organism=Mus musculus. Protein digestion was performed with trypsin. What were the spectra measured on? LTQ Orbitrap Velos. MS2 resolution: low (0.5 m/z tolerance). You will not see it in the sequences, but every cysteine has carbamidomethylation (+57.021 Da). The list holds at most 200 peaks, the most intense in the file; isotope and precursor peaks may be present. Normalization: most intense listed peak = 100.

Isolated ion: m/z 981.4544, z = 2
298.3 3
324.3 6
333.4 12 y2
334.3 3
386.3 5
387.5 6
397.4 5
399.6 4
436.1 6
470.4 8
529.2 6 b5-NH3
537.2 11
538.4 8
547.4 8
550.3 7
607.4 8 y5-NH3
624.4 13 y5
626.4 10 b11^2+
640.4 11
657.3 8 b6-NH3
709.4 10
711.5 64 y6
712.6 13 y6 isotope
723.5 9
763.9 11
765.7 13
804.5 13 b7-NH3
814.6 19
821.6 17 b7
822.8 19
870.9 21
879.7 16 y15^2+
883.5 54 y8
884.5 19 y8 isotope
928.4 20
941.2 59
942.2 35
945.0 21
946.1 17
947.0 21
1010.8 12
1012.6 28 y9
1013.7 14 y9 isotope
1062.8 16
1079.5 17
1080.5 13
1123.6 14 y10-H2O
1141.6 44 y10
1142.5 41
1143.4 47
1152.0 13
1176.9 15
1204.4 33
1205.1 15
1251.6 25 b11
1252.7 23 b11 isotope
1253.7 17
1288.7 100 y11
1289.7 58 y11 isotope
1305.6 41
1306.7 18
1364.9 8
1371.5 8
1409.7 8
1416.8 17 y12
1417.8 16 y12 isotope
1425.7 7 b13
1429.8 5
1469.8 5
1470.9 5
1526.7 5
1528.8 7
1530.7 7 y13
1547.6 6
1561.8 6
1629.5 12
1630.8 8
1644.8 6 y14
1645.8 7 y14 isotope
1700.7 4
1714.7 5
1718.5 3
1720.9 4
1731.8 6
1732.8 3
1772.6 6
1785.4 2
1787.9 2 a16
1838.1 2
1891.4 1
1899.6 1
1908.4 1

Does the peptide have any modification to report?
No, none to report.

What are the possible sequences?
GFLNNKFEEGDSSGFWK
How sure: confident
Other possibilities: none in contention

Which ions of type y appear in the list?
y2, y5, y6, y8, y9, y10, y11, y12, y13, y14 and y15.